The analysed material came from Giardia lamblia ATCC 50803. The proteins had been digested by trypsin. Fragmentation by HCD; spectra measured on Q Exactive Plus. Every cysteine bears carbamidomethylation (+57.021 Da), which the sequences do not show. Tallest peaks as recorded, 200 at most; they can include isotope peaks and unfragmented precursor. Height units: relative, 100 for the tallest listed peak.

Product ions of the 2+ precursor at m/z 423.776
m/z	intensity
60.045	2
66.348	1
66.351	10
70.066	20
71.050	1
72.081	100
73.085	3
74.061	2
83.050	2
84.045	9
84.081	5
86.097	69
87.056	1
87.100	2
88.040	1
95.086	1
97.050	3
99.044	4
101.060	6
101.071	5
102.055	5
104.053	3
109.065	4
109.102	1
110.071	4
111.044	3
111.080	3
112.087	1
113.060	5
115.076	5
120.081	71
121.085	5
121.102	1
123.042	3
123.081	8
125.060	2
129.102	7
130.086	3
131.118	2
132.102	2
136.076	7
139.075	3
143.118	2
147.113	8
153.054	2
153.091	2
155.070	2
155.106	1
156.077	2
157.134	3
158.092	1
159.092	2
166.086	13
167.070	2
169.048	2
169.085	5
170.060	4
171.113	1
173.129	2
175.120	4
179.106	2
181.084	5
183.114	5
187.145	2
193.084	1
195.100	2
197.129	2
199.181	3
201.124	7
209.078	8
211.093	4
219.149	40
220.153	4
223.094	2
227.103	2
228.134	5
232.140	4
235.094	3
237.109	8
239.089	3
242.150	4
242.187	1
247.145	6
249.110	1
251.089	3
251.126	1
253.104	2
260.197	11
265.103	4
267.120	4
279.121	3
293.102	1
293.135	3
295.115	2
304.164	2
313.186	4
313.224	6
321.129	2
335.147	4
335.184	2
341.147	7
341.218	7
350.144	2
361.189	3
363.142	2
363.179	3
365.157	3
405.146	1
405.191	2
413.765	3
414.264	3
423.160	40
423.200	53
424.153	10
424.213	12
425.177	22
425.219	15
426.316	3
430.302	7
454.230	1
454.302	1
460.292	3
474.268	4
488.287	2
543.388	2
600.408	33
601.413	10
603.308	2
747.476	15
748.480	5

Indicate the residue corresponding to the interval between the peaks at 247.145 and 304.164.
The observed gap, 57.019, agrees with the residue mass of glycine (G), 57.021.

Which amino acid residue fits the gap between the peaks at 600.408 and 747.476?
Taking the difference yields 147.068, in agreement with phenylalanine (F), residue mass 147.068.

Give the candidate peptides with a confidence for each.
VFGLGLLK - 99%

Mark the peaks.
72.08 V immonium; 73.09 V immonium M+1; 84.08 K-NH3 immonium; 86.10 L/I immonium; 87.10 L/I immonium M+1; 120.08 F immonium; 121.09 F immonium M+1; 129.10 y1-H2O; 130.09 y1-NH3; 143.12 internal GL-CO; 147.11 y1; 171.11 internal GL; 219.15 a2; 220.15 a2 M+1; 228.13 internal GLG; 242.19 y2-H2O; 247.15 b2; 260.20 y2; 304.16 b3; 341.22 internal GLGL; 430.30 y4; 474.27 b5; 543.39 y5; 600.41 y6; 601.41 y6 M+1; 747.48 y7; 748.48 y7 M+1

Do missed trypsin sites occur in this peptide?
No.